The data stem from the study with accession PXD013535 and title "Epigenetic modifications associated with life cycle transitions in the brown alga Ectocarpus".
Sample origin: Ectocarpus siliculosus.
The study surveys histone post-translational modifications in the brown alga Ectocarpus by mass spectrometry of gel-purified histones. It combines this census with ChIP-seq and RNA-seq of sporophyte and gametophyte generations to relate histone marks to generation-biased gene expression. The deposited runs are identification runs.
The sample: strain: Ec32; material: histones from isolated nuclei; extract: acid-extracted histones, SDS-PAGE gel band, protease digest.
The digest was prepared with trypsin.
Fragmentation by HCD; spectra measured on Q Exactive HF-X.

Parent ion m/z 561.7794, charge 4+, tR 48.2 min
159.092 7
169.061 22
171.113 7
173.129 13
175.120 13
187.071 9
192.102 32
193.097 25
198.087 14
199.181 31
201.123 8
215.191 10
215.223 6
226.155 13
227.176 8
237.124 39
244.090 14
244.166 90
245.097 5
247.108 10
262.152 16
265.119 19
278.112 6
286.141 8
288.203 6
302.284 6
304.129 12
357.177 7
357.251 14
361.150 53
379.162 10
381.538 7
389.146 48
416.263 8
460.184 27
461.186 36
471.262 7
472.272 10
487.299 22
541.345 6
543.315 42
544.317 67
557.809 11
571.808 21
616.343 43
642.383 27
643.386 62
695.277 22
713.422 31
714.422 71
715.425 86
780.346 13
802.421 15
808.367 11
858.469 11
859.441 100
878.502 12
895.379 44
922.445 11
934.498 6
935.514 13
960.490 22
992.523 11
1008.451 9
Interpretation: RLASIHTPEHFFIGC(+71.04)SDSR (prob. 35%)
Ions assigned: 695.277 is y6 | 571.808 is b10^2+ | 262.152 is y2 | 175.120 is y1 | 808.367 is y7 | 381.538 is b10^3+ | 541.345 is b5